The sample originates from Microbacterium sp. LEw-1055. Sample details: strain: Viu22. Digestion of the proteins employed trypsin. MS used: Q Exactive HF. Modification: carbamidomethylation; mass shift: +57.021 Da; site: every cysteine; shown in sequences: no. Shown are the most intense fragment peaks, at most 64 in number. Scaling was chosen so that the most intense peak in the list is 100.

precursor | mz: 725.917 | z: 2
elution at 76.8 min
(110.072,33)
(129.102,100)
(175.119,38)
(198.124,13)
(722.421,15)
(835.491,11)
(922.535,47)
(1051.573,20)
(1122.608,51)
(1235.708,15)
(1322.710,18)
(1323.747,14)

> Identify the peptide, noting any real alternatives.
  KSIAESIVYTALR, 0.99

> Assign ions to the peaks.
y1	175.119
b2-H2O	198.124
y6	722.421
y7	835.491
y8	922.535
y9	1051.573
y10	1122.608
y11	1235.708
y12	1322.710

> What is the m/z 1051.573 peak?
m/z 1051.573 = y9; the last 9 residues (ESIVYTALR), charge 1+.

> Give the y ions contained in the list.
y1, y6, y7, y8, y9, y10, y11 and y12.

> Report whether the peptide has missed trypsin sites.
Missed after K1; count 1.